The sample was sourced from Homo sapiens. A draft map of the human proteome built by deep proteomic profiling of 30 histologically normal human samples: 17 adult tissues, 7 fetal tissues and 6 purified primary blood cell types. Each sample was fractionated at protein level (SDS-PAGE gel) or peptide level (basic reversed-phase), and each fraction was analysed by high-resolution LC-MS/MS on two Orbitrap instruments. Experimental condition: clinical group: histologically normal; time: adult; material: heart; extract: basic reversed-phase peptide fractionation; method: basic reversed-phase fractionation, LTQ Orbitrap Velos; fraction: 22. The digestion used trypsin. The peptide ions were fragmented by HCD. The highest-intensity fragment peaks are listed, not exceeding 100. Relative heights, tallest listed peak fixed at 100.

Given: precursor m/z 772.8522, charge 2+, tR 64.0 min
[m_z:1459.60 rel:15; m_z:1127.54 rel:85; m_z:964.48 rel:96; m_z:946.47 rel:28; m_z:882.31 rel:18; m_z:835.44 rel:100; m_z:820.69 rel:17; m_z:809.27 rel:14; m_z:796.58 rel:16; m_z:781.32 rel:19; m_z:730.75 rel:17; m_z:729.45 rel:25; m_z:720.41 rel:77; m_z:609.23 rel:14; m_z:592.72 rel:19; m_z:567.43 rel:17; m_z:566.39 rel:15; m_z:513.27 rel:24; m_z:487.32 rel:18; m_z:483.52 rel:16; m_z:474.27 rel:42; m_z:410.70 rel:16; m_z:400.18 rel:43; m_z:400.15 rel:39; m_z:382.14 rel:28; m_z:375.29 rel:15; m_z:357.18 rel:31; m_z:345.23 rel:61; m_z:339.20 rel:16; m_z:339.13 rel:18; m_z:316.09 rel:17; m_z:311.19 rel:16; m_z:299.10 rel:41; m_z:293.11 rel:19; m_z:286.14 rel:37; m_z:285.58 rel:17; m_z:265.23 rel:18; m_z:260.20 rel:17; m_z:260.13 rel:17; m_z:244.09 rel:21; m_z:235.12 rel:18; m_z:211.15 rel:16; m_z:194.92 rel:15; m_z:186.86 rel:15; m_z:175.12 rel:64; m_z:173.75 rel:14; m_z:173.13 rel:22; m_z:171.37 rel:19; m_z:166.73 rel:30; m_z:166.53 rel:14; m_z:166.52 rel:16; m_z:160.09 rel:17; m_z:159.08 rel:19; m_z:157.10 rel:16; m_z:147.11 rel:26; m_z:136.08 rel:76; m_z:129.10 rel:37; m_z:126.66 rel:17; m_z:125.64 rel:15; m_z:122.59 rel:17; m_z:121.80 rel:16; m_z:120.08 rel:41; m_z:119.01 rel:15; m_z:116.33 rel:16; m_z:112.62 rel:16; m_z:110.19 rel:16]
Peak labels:
175.12	y1 +R
345.23	y3 +GL
474.27	y4 +E
720.41	y6 +FV
835.44	y7 +D
964.48	y8 +E
1127.54	y9 +Y
946.47	y8-H2O
299.10	b3-H2O
400.15	b4-H2O
159.08	int. TG
260.13	int. TGT
286.14	int. VEG
120.08	imm. F
136.08	imm. Y
Best hit: (carb)-DTGTYEDFVEGLR [99%]
PTMs: carbamylation on the N-terminus
Monoisotopic mass: 1543.6791 Da
Error: +7.0 ppm
Explained intensity: 46%
Source protein: Myosin light chain 3 (MYL3, P08590)
Residues: 126-138